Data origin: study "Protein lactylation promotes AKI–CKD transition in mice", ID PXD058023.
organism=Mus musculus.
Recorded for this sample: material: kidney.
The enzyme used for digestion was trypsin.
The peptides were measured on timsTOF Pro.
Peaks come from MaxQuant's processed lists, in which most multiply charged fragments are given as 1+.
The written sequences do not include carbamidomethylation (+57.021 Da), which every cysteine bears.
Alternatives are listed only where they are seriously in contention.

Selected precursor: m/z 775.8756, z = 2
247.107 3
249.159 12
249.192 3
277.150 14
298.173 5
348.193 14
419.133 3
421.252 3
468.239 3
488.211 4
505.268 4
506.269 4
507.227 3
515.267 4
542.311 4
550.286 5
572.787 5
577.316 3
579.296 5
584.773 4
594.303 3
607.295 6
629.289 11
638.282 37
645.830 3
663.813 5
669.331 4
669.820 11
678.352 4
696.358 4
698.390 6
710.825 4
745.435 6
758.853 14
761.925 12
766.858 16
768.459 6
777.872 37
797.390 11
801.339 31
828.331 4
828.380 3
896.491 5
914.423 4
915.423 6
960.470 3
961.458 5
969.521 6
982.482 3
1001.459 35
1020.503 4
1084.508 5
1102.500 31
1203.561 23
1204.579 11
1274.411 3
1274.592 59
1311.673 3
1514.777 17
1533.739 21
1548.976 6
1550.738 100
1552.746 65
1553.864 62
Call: LYATTSLYSAW[+31.9898]DK, 85%; alternatively other, 15%
Formula: C71H103N15O24 | Precursor mass error: +4.3 ppm | Bond coverage: 7 of 12 | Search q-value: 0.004 | Taxon: Mus musculus | Measured neutral mass: 1549.737 Da
Assigned peaks:
1550.738 precursor+
1274.592 y11+
638.282 y5+
1001.459 y8+
1102.500 y9+
801.339 y6+
1203.561 y10+
766.858 precursor-H2O++
277.150 b2+
348.193 b3+
249.159 a2+
629.289 y11-NH3++
1084.508 y9-H2O+
550.286 b5+
710.825 y12-NH3++
914.423 y7+
982.482 b9-H2O+